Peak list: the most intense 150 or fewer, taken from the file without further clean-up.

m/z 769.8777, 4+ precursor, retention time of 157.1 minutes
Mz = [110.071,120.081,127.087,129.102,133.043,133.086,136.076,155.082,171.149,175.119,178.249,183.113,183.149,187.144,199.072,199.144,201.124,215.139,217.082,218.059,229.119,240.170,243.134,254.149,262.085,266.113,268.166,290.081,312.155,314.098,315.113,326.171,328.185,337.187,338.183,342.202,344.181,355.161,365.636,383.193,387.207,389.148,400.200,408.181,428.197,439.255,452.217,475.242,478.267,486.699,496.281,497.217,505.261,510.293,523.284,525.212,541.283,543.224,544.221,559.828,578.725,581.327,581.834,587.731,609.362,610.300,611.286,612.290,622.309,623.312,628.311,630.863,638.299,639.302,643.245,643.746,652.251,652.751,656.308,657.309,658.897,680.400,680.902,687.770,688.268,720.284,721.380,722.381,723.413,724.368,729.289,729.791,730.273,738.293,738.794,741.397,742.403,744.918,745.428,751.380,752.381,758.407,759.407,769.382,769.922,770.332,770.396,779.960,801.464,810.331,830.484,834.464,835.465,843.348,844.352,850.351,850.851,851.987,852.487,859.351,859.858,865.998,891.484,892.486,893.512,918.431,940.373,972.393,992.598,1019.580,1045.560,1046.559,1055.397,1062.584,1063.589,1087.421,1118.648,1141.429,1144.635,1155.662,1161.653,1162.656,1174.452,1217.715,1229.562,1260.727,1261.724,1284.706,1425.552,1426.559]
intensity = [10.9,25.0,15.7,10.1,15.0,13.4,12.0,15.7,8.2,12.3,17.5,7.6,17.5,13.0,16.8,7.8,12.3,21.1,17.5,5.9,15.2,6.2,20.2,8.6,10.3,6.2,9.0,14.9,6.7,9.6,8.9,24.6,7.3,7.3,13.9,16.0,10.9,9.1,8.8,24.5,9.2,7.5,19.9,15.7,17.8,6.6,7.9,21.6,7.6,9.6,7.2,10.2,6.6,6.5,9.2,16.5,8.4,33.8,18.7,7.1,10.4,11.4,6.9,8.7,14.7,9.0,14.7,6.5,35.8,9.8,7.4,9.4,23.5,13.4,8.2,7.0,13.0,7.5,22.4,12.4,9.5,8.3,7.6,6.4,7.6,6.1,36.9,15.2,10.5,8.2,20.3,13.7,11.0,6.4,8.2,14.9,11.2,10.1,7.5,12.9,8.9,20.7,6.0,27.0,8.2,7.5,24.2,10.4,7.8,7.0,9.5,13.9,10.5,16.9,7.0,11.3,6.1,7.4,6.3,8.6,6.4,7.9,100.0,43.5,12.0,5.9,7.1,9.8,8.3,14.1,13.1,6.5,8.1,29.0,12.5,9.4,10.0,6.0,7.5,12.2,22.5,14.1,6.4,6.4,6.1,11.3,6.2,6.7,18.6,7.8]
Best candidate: C[Carbamidomethyl]EVM[Oxidation]HGIEDSEATLEVVVK[Carbamyl]GIVFHYR (confidence 85%)
Mods: carbamidomethylation on C1, oxidation on M4 and carbamylation on K19 | Monoisotopic mass: 3075.4794 Da | Precursor mass error: +0.7 ppm | Bond coverage: 22 of 25 | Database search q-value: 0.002 | Observed mass: 3075.482 Da
Ion assignments: 175.119 y1, 338.183 y2, 475.242 y3, 622.309 y4, 721.380 y5, 834.464 y6, 891.484 y7, 1062.584 y8, 1161.653 y9, 581.327 y9²⁺, 1260.727 y10, 630.863 y10²⁺, 680.400 y11²⁺, 744.918 y12²⁺, 801.464 y13²⁺, 851.987 y14²⁺, 290.081 b2, 389.148 b3, 730.273 b6, 365.636 b6²⁺, 843.348 b7, 972.393 b8, 486.699 b8²⁺, 1087.421 b9, 1174.452 b10, 587.731 b10²⁺, 652.251 b11²⁺, 687.770 b12²⁺, 738.293 b13²⁺, 859.351 b15²⁺, 1045.560 y8-NH3, 523.284 y8-NH3²⁺, 1144.635 y9-NH3, 578.725 b10-H2O²⁺, 643.245 b11-H2O²⁺, 729.289 b13-H2O²⁺, 850.351 b15-H2O²⁺, 133.043 a1, 262.085 a2, 171.149 internal VV-CO, 187.144 internal TL-CO, 199.072 internal SE-H2O, 199.144 internal VV, 201.124 internal EV-CO, 215.139 internal TL, 217.082 internal SE, 229.119 internal EV, 243.134 internal IE, 326.171 internal TLE-H2O, 328.185 internal EVV, 342.202 internal LEV, 344.181 internal TLE, 110.071 immonium H, 120.081 immonium F, 136.076 immonium Y, 581.834 y9²⁺+i, 623.312 y4+i, 643.746 b11-H2O²⁺+i, 652.751 b11²⁺+i, 680.902 y11²⁺+i, 688.268 b12²⁺+i, 722.381 y5+i, 729.791 b13-H2O²⁺+i, 738.794 b13²⁺+i, 835.465 y6+i, 844.352 b7+i, 850.851 b15-H2O²⁺+i, 852.487 y14²⁺+i, 859.858 b15²⁺+i, 892.486 y7+i, 1046.559 y8-NH3+i, 1063.589 y8+i, 1162.656 y9+i, 1261.724 y10+i

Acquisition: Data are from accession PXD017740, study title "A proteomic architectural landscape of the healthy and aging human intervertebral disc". Source organism: Homo sapiens. Experimental condition: material: intervertebral disc; extract: 4M guanidine hydrochloride extract, tryptic peptides; fraction: high pH reversed-phase fraction 2. Protein digestion was performed with trypsin. Acquisition: HCD on Orbitrap Fusion Lumos.